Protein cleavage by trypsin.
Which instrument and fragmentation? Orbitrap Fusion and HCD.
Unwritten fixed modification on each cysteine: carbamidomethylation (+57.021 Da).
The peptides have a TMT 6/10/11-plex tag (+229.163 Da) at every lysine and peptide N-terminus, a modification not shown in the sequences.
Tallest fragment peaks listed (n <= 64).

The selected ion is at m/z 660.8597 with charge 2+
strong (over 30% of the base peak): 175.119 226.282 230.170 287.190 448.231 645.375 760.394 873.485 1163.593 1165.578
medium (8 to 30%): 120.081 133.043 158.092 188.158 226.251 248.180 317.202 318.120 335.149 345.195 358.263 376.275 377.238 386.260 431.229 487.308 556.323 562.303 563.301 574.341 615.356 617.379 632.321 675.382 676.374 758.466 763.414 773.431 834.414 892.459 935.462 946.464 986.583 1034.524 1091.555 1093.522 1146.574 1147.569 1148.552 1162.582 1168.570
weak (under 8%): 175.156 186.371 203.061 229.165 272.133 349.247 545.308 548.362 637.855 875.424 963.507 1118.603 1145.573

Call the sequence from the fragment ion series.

With m/z 660.8597 and charge 2+, the precursor has a neutral mass of 1319.705 Da.

From the C-terminus, the y series, with water plus one proton (19.018) as its origin:
y1 175.119: +156.101 = R
y2 335.149: +160.030 = C(+57.02)
y3 448.231: +113.082 = L/I
y ion 834.414: +386.183 = an open gap
y ion 935.462: +101.048 = T
y ion 1034.524: +99.062 = V
From the end of the y ladder to the whole peptide (MH+): 286.19 = G with the terminal +229.16

b ladder from the N-terminus, baseline proton = 1.007:
b1 287.190: +286.183 = G with the terminal +229.16
b2 386.260: +99.070 = V
b3 487.308: +101.048 = T
b4 574.341: +87.033 = S
b5 645.375: +71.034 = A
b6 758.466: +113.091 = L/I
b7 873.485: +115.019 = D
b8 986.583: +113.098 = L/I
Gap from the last b ion to MH+ - H2O: 316.12 = a gap that may be C(+57.02) + R (this step gives no order)

The match is the peptide GVTSAIDLCR. Its calculated mass is 1319.707 Da. Note that the steps do not separate L from I.

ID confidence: 0.99
Labelled peaks: 133.043 -> C(cam) immonium | 158.092 -> y1-NH3 | 175.119 -> y1 | 230.170 -> tag ion | 287.190 -> b1 | 318.120 -> y2-NH3 | 335.149 -> y2 | 358.263 -> a2 | 386.260 -> b2 | 448.231 -> y3 | 487.308 -> b3 | 556.323 -> b4-H2O | 574.341 -> b4 | 617.379 -> a5 | 645.375 -> b5 | 758.466 -> b6 | 834.414 -> y7 | 873.485 -> b7 | 935.462 -> y8 | 986.583 -> b8 | 1034.524 -> y9